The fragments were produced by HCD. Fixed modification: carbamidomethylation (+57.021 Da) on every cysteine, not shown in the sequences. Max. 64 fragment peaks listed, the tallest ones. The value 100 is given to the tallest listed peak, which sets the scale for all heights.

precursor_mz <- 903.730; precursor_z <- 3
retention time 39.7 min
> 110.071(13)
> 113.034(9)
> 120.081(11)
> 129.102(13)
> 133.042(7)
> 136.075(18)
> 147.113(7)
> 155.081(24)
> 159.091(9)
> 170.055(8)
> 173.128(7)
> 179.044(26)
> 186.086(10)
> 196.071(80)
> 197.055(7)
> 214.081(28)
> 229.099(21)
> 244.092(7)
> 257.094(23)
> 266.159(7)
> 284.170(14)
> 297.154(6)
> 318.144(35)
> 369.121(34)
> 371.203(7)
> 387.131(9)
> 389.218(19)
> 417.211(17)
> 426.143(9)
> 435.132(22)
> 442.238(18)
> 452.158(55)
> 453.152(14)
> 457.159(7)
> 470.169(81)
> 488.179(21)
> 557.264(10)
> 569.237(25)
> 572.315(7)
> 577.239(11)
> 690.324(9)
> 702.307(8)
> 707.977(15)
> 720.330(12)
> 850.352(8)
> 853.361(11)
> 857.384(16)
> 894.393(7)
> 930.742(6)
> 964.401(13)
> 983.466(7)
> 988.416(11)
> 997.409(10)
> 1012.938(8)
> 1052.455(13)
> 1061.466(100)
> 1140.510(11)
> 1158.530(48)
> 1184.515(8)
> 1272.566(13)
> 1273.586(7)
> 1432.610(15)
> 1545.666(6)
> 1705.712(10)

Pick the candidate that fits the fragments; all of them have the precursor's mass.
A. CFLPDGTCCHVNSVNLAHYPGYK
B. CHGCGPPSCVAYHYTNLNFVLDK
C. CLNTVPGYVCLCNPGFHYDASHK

C
Matches (b and y ions) = 1 for A, 1 for B and 15 for C.

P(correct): 0.90
Peak assignments:
  110.071 immonium H
  120.081 immonium F
  129.102 y1-H2O
  133.042 a1
  136.075 immonium Y
  147.113 y1
  266.159 y2-H2O
  284.170 y2
  318.144 internal PGY
  371.203 y3
  417.211 internal VPGY
  442.238 y4
  557.264 y5
  577.239 internal PGYVC
  690.324 internal PGYVCL
  702.307 y6-H2O
  720.330 y6
  853.361 y14^2
  857.384 y7
  894.393 y15-NH3^2
  1012.938 y17^2
  1052.455 y18-H2O^2
  1061.466 y9
  1140.510 y10-H2O
  1158.530 y10
  1272.566 y11
  1432.610 y12
  1545.666 y13
  1705.712 y14